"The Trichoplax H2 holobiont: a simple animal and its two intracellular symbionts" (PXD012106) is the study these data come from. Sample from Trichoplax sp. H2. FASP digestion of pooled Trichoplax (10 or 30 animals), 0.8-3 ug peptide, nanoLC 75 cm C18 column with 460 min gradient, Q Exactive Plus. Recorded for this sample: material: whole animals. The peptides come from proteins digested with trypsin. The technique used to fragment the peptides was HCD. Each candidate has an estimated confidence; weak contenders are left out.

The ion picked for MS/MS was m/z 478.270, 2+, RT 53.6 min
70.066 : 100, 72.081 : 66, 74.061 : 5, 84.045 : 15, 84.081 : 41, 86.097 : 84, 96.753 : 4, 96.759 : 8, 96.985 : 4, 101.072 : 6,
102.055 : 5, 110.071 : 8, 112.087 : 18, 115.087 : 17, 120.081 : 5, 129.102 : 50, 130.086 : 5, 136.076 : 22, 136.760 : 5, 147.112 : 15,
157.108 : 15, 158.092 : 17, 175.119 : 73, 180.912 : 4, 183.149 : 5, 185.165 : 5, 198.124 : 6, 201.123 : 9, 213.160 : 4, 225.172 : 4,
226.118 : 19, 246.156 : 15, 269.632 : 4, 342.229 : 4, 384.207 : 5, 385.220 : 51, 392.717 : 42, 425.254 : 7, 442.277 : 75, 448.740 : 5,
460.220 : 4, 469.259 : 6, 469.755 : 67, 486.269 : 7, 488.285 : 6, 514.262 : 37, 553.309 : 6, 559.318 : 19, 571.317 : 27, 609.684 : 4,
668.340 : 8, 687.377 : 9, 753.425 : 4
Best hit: RIDEPGIR
Probability: 95%
Mods: none
Chemical formula: C40H70N14O13
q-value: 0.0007
Protein: Xaa-Pro dipeptidase (TRIADDRAFT_23568, B3RVN9)
Neutral mass: 954.525 Da
Assignments: y1+ = 175.119, y4+ = 442.277, y5+ = 571.317, b3+ = 385.220, b4+ = 514.262, b6+ = 668.340, y1-H2O+ = 157.108, y1-NH3+ = 158.092, y4-NH3+ = 425.254, y5-H2O+ = 553.309, a4+ = 486.269, precursor-H2O++ = 469.259, precursor-NH3++ = 469.755, imm(P) = 70.066, imm(E-H2O) = 84.045, imm(L/I) = 86.097, imm(E) = 102.055, imm(R-NH3) = 112.087